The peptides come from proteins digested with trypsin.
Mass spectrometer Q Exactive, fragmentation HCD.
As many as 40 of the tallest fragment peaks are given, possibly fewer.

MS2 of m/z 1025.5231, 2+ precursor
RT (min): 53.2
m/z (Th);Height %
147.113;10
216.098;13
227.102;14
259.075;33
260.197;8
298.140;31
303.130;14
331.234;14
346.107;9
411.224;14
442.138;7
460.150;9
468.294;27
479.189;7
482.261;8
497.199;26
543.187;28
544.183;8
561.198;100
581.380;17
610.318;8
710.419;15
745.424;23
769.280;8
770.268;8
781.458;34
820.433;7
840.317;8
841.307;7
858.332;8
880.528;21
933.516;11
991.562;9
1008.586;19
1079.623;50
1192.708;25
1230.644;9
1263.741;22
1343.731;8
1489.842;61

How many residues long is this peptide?
Number of residues: 19.

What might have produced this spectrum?
1) [-17.0265]-QM[+15.9949]SNTPEALAQVAELHALK 99%

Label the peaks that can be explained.
147.113,y1
216.098,internal-NT
227.102,internal-PE
259.075,b2
260.197,y2
298.140,internal-PEA
303.130,internal-SNT
331.234,y3
346.107,b3
411.224,internal-PEAL
442.138,b4-18
460.150,b4
468.294,y4
482.261,internal-PEALA
497.199,b5-64
543.187,b5-18
561.198,b5
581.380,y5
610.318,internal-PEALAQ
710.419,y6
745.424,y14^2+
769.280,b7-18
770.268,b7-17
781.458,y7
840.317,b8-18
841.307,b8-17
858.332,b8
880.528,y8
991.562,y9-17
1008.586,y9
1079.623,y10
1192.708,y11
1263.741,y12
1489.842,y14

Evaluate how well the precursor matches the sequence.
Theoretical m/z 1025.5173; mass error +5.6 ppm.